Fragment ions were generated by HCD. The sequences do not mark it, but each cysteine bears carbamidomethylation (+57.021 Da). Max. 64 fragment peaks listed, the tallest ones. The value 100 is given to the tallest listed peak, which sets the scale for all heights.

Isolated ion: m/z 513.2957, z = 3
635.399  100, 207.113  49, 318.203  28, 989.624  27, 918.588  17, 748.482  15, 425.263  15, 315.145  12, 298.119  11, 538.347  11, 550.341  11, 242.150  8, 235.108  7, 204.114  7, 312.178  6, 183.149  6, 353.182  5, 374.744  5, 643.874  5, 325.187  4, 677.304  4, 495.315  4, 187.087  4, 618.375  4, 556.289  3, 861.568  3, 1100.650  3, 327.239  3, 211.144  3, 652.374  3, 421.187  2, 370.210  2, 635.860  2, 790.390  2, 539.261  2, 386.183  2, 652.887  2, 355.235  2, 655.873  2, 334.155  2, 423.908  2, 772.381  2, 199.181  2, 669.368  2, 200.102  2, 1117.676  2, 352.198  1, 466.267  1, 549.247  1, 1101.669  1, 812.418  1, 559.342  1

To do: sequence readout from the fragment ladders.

Precursor record: m/z 513.2957 | charge 3+ | neutral mass 1536.865 Da.

y series (read from the C-terminus; start 19.018, water plus a proton):
y2 312.178: +293.160 = possibly H + R
y3 425.263: +113.085 = L/I
y4 538.347: +113.084 = L/I
y5 635.399: +97.052 = P
y6 748.482: +113.083 = L/I
y7 861.568: +113.086 = L/I
y8 918.588: +57.020 = G
y9 989.624: +71.036 = A
y10 1117.676: +128.052 = Q
From: last y ion; to: whole peptide (MH+); difference: 420.20 = a gap of unknown composition

b ions, from the N-terminus, starting at a proton (1.007):
b2 235.108: +234.101 = possibly A + Y, or F + S, or H + P
b3 421.187: +186.079 = W
b4 549.247: +128.060 = Q
b? 677.304: +128.057 = possibly Q, or A + G
b? 790.390: +113.086 = L/I

Putting the steps together: {234.101}WQAGLLPLL{293.160}. This is not a full sequence. Leu and Ile weigh the same, so both are written L.

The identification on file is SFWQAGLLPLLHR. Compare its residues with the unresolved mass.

234.101: SF, 234.100 by calculation
293.160: HR, 293.160 by calculation
Calculated mass 1536.857 Da; observed 1536.865 Da.

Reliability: 99%
Matched peaks: 312.178 [y2], 425.263 [y3], 538.347 [y4], 635.399 [y5], 318.203 [y5^2+], 748.482 [y6], 374.744 [y6^2+], 861.568 [y7], 918.588 [y8], 989.624 [y9], 495.315 [y9^2+], 1117.676 [y10], 559.342 [y10^2+], 235.108 [b2], 421.187 [b3], 549.247 [b4], 677.304 [b6], 790.390 [b7], 618.375 [y5-NH3], 1100.650 [y10-NH3], 643.874 [y11-NH3^2+], 772.381 [b7-H2O], 207.113 [a2], 183.149 [internal LP-CO], 200.102 [internal QA], 211.144 [internal LP], 242.150 [internal AGL], 315.145 [internal WQ], 334.155 [internal FW], 355.235 [internal AGLL], 370.210 [internal QAGL], 386.183 [internal WQA]